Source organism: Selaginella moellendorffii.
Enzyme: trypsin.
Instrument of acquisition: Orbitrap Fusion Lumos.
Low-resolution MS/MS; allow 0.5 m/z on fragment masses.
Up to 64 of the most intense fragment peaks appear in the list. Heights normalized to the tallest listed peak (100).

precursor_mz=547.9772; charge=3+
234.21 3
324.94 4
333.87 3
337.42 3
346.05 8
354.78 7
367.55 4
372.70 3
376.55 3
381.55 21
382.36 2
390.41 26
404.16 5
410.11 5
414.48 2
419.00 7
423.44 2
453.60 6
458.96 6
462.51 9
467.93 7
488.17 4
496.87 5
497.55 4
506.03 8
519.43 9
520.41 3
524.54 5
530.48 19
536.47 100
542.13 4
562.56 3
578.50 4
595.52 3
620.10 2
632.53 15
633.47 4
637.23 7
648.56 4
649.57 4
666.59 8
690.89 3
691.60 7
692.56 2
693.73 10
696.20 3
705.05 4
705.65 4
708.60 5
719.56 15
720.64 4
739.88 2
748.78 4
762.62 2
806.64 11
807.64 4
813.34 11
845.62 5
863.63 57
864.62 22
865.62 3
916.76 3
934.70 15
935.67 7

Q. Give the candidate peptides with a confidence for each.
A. QKLPQLAGSSIDAVSK (99%)

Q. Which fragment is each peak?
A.
b6-H2O^2+ 346.05
b7-H2O^2+ 381.55
b7^2+ 390.41
b8^2+ 419.00
b9^2+ 462.51
y10^2+ 467.93
b10^2+ 506.03
y5 519.43
y5 isotope 520.41
y11^2+ 524.54
b11^2+ 562.56
b5-NH3 578.50
b5 595.52
b12^2+ 620.10
y6 632.53
y6 isotope 633.47
b6-NH3 691.60
b6-NH3 isotope 692.56
y14^2+ 693.73
b14^2+ 705.05
b6 708.60
y7 719.56
y7 isotope 720.64
b7-NH3 762.62
y8 806.64
y8 isotope 807.64
y9 863.63
y9 isotope 864.62
y10 934.70
y10 isotope 935.67

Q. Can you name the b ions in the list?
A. b5, b6, b7, b8, b9, b10, b11, b12 and b14.

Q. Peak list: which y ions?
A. y5, y6, y7, y8, y9, y10, y11 and y14.

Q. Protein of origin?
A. transketolase (SELMODRAFT_161485, D8T6I4), residues 492 to 507 (other genes whose proteins hold it: 1).

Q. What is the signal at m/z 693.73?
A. m/z: 693.73 | Ion: y14^2+ | Description: the last 14 residues (LPQLAGSSIDAVSK), charge 2+